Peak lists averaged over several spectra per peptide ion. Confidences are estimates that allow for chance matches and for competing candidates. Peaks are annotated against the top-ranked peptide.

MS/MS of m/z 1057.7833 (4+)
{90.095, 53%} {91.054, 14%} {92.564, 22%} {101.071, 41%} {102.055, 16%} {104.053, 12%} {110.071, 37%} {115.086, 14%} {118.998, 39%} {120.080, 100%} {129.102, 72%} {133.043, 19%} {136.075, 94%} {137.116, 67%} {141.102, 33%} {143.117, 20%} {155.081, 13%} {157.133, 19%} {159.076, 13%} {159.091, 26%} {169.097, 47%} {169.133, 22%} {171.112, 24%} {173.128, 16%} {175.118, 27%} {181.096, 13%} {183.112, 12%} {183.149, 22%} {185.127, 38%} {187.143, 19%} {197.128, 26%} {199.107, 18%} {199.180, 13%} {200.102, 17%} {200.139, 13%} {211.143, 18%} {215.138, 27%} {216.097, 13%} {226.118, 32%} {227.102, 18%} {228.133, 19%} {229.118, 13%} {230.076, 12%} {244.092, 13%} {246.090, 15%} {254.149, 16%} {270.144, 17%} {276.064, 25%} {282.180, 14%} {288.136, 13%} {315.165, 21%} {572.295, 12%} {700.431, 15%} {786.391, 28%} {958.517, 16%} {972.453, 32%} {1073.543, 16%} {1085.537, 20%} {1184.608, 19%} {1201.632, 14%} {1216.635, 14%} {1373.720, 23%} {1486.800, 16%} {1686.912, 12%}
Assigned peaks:
175.118 → y1
700.431 → y6
958.517 → y8
1073.543 → y9
1201.632 → y10
1373.720 → y12
1486.800 → y13
1686.912 → y15
288.136 → b3
572.295 → b6
786.391 → b8
972.453 → b10
1085.537 → b11
1184.608 → b12
101.071 → immonium Q
102.055 → immonium E
133.043 → immonium C(cam)
Top candidate: ACIAGRVN(+0.98)GELVDAC(+57.02)DLIENDAQLSIITAKDEEGLEIIR
Probability: 0.90
Chemical formula: C178H299N49O65S2 | Calculated monoisotopic mass: 4227.1039 Da | Intensity explained: 22% | Backbone bonds with an ion: 14 of 38 | From protein: Threonine--tRNA ligase (thrS, P0A8M3) | Protein positions: 34-72 | Organism: Escherichia coli

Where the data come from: The sample material stems from Escherichia coli. Fragment ions were generated by HCD.